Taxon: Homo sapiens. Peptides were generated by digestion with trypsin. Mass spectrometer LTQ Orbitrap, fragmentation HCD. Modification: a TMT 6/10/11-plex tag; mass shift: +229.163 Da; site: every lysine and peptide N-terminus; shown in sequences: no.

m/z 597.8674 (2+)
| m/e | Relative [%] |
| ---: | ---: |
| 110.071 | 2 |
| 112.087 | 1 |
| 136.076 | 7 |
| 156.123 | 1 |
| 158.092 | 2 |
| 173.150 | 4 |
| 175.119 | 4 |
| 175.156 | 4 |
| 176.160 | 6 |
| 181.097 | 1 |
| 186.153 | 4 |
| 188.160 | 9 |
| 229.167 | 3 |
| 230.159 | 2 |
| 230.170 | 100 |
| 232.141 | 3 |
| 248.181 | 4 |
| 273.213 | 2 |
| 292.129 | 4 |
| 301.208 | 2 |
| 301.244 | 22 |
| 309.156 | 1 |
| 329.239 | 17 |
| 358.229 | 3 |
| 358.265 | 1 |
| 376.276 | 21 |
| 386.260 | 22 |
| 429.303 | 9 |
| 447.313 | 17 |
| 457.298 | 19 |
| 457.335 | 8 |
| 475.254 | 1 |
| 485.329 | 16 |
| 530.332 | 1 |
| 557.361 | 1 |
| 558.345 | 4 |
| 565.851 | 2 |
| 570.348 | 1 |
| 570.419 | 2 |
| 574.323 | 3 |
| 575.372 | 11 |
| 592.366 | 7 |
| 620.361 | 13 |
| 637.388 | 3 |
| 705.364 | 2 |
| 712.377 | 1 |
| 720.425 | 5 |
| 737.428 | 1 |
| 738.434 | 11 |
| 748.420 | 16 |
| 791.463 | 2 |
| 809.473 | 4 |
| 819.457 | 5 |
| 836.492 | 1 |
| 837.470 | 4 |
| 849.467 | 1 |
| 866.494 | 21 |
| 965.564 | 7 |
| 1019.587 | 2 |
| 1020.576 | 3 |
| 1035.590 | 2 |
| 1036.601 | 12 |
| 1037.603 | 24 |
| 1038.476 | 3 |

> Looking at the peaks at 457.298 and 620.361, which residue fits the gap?
The interval measures 163.063 and matches tyrosine (Y), residue mass 163.063.

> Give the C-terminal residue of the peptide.
Lysine, i.e. K.

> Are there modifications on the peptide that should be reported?
No, there is none to report.

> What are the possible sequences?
{"VGAYQAK": 0.99}

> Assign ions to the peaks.
ion	m/z
cleaved tag	230.170
a1+	301.244
b2+	386.260
y6+	866.494
y1+	376.276
b3+	457.298
b1+	329.239
y2+	447.313
b5+	748.420
b4+	620.361
y3+	575.372
y4+	738.434
a3+	429.303
a4+	592.366
imm Y	136.076
b6+	819.457
y4-H2O+	720.425
internal YQ	292.129
y3-NH3+	558.345
y5+	809.473
a6+	791.463
y6-NH3+	849.467
a2+	358.265
y3-H2O+	557.361